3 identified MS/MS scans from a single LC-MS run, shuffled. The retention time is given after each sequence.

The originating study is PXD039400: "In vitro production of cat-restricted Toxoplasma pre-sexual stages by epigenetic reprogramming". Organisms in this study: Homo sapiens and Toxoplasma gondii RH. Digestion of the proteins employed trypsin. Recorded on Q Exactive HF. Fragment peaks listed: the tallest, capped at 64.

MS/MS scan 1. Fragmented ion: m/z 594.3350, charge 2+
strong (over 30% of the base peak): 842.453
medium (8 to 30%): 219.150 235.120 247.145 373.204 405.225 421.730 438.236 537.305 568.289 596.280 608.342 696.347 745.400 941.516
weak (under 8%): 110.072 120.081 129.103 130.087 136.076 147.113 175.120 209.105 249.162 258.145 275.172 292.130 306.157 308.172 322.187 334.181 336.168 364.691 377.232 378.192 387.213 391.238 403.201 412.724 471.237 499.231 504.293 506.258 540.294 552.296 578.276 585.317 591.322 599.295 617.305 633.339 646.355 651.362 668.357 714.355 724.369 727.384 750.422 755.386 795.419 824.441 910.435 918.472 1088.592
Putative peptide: VFVPHAVYQK (99%)
Marked peaks: 110.072 [H immonium] | 120.081 [F immonium] | 129.103 [y1-H2O] | 130.087 [y1-NH3] | 136.076 [Y immonium] | 147.113 [y1] | 209.105 [HA internal] | 219.150 [a2] | 235.120 [PH internal] | 247.145 [b2] | 258.145 [y2-NH3] | 275.172 [y2] | 292.130 [YQ internal] | 306.157 [PHA internal] | 308.172 [HAV internal] | 364.691 [y6-NH3++] | 373.204 [y6++] | 405.225 [VPHA internal] | 421.730 [y7++] | 438.236 [y3] | 471.237 [HAVY internal] | 537.305 [y4] | 568.289 [PHAVY internal] | 608.342 [y5] | 651.362 [b6] | 696.347 [PHAVYQ internal] | 745.400 [y6] | 842.453 [y7] | 941.516 [y8] | 1088.592 [y9]
Retention time: 144.4 min

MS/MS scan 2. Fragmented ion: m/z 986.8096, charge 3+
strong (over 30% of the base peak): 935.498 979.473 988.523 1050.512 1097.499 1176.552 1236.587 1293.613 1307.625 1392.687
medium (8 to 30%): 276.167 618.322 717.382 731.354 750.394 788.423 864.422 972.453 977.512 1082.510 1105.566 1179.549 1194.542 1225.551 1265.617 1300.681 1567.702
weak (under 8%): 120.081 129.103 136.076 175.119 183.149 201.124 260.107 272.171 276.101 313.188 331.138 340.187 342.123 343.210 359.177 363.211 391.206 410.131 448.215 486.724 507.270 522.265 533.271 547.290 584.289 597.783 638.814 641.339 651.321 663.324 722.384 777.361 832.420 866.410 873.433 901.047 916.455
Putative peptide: RFSPYVNN[+0.9840]GGTVVC[+57.0215]VAGEDFAVAVGDTR (98%)
Marked peaks: 120.081 [F immonium] | 136.076 [Y immonium] | 175.119 [y1] | 201.124 [TV internal] | 260.107 [VC[+57.0215] internal] | 276.167 [y2] | 359.177 [VVC[+57.0215] internal] | 363.211 [a3] | 391.206 [b3] | 448.215 [y4] | 547.290 [y5] | 597.783 [b11++] | 618.322 [y6] | 651.321 [b5] | 717.382 [y7] | 750.394 [b6] | 788.423 [y8] | 864.422 [b7] | 935.498 [y9] | 979.473 [b8] | 1050.512 [y10] | 1176.552 [b11-H2O] | 1179.549 [y11] | 1194.542 [b11] | 1236.587 [y12] | 1293.613 [b12] | 1307.625 [y13] | 1392.687 [b13]
Retention time: 241.6 min

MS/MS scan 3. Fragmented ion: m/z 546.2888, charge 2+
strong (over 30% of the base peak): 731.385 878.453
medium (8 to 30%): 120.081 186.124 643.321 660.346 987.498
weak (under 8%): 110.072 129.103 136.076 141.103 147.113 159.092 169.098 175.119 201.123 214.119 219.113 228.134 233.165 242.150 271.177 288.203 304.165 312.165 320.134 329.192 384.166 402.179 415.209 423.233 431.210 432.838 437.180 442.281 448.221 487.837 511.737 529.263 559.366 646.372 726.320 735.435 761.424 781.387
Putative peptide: NVFAW[+31.9898]LPGR (90%)
Marked peaks: 120.081 [F immonium] | 159.092 [W immonium] | 175.119 [y1] | 186.124 [a2] | 214.119 [b2] | 219.113 [FA internal] | 312.165 [y3-NH3] | 329.192 [y3] | 437.180 [FAW[+31.9898] internal] | 442.281 [y4] | 643.321 [y5-NH3] | 660.346 [y5] | 731.385 [y6] | 878.453 [y7]
Retention time: 174.5 min